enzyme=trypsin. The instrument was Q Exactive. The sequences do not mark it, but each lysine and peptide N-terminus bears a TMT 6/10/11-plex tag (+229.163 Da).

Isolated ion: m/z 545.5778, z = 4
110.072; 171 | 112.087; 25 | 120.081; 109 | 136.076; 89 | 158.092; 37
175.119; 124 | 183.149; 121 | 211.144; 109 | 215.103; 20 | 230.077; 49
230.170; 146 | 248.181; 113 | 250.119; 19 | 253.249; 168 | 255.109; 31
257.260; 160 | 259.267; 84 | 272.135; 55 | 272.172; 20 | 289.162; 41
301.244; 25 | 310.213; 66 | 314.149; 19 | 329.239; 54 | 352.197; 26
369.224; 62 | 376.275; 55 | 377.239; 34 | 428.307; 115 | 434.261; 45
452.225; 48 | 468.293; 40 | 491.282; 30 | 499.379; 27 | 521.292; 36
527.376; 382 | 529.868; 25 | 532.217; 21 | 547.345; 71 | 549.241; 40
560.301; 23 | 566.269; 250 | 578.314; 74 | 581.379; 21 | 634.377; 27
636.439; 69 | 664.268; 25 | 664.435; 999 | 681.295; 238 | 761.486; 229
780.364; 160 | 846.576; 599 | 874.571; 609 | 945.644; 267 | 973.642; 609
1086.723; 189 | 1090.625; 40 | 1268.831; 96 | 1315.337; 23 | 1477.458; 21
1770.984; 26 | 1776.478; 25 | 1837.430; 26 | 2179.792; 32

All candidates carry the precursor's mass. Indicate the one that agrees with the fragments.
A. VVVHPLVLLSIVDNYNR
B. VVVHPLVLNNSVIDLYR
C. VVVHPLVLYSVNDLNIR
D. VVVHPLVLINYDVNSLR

The peptide is VVVHPLVLLSIVDNYNR (A).

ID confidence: very strong
Interpreted peaks: 175.119 y1 | 289.162 y2 | 452.225 y3 | 566.269 y4 | 681.295 y5 | 780.364 y6 | 329.239 b1 | 428.307 b2 | 527.376 b3 | 664.435 b4 | 761.486 b5 | 874.571 b6 | 973.642 b7 | 1086.723 b8 | 158.092 y1-NH3 | 272.135 y2-NH3 | 549.241 y4-NH3 | 664.268 y5-NH3 | 1268.831 b10-H2O | 301.244 a1 | 499.379 a3 | 636.439 a4 | 846.576 a6 | 945.644 a7 | 183.149 internal-PL-CO | 211.144 internal-PL | 215.103 internal-VD | 230.077 internal-DN | 310.213 internal-PLV | 110.072 immonium H | 112.087 immonium R-NH3 | 136.076 immonium Y | 230.170 whole tag